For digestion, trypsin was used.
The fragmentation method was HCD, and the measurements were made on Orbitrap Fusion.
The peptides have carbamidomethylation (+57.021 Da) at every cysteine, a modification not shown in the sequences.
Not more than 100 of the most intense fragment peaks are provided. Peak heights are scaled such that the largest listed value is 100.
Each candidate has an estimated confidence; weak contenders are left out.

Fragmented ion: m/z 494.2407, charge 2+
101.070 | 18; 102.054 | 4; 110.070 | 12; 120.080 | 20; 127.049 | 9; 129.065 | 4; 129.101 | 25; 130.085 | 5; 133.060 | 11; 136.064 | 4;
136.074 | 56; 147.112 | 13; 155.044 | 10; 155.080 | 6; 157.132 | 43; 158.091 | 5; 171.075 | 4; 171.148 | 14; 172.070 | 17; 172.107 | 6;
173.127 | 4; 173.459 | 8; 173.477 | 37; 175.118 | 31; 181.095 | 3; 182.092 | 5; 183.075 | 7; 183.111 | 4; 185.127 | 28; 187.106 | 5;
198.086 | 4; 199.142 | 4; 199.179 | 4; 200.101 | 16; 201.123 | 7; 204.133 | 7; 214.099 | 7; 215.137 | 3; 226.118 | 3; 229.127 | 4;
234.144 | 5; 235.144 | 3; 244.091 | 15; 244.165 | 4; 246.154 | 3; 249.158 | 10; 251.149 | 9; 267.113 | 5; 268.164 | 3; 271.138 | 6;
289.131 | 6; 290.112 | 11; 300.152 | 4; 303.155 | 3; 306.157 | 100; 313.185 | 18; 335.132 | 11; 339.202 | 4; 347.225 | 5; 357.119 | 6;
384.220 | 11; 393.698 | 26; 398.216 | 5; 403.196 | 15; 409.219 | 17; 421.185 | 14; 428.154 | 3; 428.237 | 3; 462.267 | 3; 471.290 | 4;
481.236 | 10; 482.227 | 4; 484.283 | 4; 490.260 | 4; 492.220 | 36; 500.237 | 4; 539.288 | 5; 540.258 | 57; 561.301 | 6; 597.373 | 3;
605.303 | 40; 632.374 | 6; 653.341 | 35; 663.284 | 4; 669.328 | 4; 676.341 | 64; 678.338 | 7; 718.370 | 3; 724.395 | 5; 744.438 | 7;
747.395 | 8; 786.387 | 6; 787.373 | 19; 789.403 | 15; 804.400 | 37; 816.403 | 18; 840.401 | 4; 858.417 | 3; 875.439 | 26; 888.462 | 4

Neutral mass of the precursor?
986.467 Da, where the mass equals 2 times (m/z − 1.00728).

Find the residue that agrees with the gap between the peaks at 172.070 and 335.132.
That is a gap of 163.062, so it matches tyrosine (Y) (residue mass 163.063).

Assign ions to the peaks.
136.074 [imm. Y], 155.044 [b2-NH3], 158.091 [y1-NH3], 172.070 [b2], 175.118 [y1], 229.127 [y2-NH3], 246.154 [y2], 335.132 [b3], 409.219 [y3], 540.258 [y4], 653.341 [y5], 816.403 [y6]

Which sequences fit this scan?
GNYIMYAR (99%)
Probable second peptide in the scan: LAQALADMR/2 at m/z 494.77, with 185.127 [b2], 306.157 [y2], 313.185 [b3], 384.220 [b4], 421.185 [y3], 492.220 [y4], 605.303 [y5], 676.341 [y6], 804.400 [y7], 875.439 [y8]